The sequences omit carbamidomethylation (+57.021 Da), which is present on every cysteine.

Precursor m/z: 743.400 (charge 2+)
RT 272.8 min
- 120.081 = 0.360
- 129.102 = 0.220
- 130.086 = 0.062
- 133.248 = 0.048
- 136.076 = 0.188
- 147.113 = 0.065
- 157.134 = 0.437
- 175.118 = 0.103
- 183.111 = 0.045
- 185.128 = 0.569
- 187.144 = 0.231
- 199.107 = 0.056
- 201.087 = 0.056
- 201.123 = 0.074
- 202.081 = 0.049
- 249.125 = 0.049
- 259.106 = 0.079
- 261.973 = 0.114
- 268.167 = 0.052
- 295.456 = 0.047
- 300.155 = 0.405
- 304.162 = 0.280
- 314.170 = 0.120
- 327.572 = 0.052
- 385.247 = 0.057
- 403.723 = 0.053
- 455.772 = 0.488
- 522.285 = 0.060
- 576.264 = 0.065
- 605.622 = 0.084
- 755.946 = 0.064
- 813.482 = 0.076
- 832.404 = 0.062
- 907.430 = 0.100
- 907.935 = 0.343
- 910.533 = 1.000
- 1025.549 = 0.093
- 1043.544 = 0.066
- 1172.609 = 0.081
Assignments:
910.533  y8
185.128  b2
455.772  y8^2
157.134  a2
120.081  F immonium
304.162  y2
314.170  b3
175.118  y1
813.482  y7
576.264  b5
201.087  int AE
Best match: IAEFDPPSVLLER
Match confidence: very high, 99%
Formula: C68H108N16O21; Matched intensity: 55%; Bonds covered: 6 of 12; Protein: Uncharacterized protein (TRIADDRAFT_60846, B3S9B5); Measured neutral mass: 1484.785 Da

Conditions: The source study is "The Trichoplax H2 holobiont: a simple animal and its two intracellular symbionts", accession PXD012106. The sample derives from Trichoplax sp. H2. Recorded for this sample: material: whole animals. The enzyme used for digestion was trypsin. Instrument and fragmentation method: Q Exactive, HCD.